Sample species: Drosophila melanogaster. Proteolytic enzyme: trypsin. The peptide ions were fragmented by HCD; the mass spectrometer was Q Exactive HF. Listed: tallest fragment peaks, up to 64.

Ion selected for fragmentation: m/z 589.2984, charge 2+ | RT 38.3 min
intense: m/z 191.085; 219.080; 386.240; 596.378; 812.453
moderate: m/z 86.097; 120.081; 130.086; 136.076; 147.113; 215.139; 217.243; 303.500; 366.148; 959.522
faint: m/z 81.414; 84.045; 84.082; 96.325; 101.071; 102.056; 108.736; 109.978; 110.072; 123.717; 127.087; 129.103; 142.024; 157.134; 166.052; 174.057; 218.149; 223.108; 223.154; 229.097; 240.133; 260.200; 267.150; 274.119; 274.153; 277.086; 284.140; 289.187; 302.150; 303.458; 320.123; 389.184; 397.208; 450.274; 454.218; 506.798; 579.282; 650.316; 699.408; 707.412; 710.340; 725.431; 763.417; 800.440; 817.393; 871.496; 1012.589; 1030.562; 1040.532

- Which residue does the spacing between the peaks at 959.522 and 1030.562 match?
  Subtraction gives 71.040, which matches the residue mass of alanine (A) (71.037).

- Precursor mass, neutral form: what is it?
  Multiplying (m/z − 1.00728) by 2 gives a neutral mass of 1176.582 Da.

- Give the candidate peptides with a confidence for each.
  M[Oxidation]AFSEPLPAAK - 99%

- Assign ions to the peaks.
  84.045	immonium E-H2O
84.082	immonium K-NH3
86.097	immonium L/I
102.056	immonium E
120.081	immonium F
129.103	y1-H2O
130.086	y1-NH3
147.113	y1
191.085	a2
218.149	y2
219.080	b2
240.133	int PAA
289.187	y3
302.150	b3-CH4SO
366.148	b3
386.240	y4
389.184	b4-CH4SO
450.274	int PLPAA
596.378	y6
707.412	y7-H2O
812.453	y8
959.522	y9
1030.562	y10

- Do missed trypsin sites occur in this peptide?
  Count: 0.

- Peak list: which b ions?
  b2 and b3.

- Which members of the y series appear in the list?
  y1, y2, y3, y4, y6, y8, y9 and y10.

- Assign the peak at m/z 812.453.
  What appears at m/z 812.453 is y8, namely the last 8 residues (SEPLPAAK), charge 1+.